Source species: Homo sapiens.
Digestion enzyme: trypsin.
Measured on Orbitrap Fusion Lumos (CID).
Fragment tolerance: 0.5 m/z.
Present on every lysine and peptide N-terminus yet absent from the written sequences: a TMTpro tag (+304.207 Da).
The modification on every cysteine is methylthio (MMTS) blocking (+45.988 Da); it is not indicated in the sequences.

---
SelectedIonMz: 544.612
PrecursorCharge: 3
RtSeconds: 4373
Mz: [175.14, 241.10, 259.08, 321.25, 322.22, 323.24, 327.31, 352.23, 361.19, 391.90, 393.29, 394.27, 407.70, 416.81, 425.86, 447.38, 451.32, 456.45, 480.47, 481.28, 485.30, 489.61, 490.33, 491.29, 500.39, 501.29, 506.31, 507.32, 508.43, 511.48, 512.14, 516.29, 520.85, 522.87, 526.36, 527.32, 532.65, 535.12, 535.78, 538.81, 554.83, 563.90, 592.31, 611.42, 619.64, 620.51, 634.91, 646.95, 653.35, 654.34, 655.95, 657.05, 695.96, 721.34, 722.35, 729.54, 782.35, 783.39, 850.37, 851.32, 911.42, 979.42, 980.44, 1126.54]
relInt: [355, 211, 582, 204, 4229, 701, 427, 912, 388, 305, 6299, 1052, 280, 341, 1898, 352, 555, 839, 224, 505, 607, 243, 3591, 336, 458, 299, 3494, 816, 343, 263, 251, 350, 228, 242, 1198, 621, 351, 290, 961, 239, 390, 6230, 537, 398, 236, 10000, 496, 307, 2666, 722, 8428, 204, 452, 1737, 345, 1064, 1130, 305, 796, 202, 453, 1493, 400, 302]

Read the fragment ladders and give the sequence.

At charge 3+, a precursor m/z of 544.612 gives a neutral mass of 1630.814 Da.

Beginning at water plus a proton (19.018), read the y ions from the C-terminus:
y1 175.14: +156.12 = R
y2 322.22: +147.08 = F
y3 393.29: +71.07 = A
y4 506.31: +113.02 = L/I
y5 653.35: +147.04 = F
y6 782.35: +129.00 = E
y7 911.42: +129.07 = E
Between the last y ion and the whole peptide (MH+): 720.40 = a gap, left open

The b-ion series, read from the N-terminus, with a start of 1.007 (one proton):
b 592.31: +591.30 = maybe M + R, or T + W, after taking off the terminal +304.21; order not shown
b 721.34: +129.03 = E
b 850.37: +129.03 = E
b 979.42: +129.05 = E
b 1126.54: +147.12 = F

Result: [591.30]EEEFLAFR, incomplete where a mass is shown. L stands for leucine or isoleucine, which have the same mass.

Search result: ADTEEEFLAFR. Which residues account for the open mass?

591.30: [TMTpro]-ADT, 591.319 by calculation
The peptide's calculated mass is 1630.816 Da.

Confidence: very high, 99%
What each peak is: 175.14: y1, 322.22: y2, 327.31: y5^2, 391.90: y6^2, 393.29: y3, 394.27: y3 iso1, 425.86: b5^2, 456.45: y7^2, 490.33: b6^2, 506.31: y4, 507.32: y4 iso1, 520.85: y8^2, 563.90: b7^2, 592.31: b3, 620.51: b8^2, 653.35: y5, 654.34: y5 iso1, 655.95: b9^2, 721.34: b4, 722.35: b4 iso1, 729.54: b10^2, 782.35: y6, 783.39: y6 iso1, 850.37: b5, 851.32: b5 iso1, 911.42: y7, 979.42: b6, 980.44: b6 iso1, 1126.54: b7